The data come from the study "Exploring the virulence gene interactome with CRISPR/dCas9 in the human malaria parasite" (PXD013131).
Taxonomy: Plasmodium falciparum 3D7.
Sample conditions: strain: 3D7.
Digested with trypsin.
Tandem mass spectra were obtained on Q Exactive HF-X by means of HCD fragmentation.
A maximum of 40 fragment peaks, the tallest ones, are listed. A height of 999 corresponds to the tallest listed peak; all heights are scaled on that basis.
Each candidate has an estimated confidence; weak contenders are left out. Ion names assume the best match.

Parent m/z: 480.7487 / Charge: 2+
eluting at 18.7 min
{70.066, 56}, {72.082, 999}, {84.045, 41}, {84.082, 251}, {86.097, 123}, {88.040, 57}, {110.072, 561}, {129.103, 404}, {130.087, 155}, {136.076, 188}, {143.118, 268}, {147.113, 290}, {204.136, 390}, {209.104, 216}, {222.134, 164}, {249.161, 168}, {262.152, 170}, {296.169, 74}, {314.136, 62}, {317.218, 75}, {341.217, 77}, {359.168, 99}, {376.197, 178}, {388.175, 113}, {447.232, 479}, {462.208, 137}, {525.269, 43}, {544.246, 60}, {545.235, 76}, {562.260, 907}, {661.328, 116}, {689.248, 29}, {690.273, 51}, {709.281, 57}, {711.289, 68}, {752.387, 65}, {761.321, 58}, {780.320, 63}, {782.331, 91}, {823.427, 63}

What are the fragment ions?
y1 +K 147.113, y5 525.269, y7 +NI 752.387, y8 +A 823.427, b2 +HA 209.104, y1-H2O 129.103, y1-NH3 130.087, imm. K-NH3 84.082, imm. L/I 86.097, imm. H 110.072, imm. Y 136.076

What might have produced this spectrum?
HANIYGSAK
Reliability: 98%
Also possible: none

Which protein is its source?
Alpha/beta hydrolase (PF3D7_1306200, Q8IEQ3), residues 436 to 444.

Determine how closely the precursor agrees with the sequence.
Compared with the calculated m/z (480.7485), the error amounts to +0.4 ppm.

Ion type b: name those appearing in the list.
b2.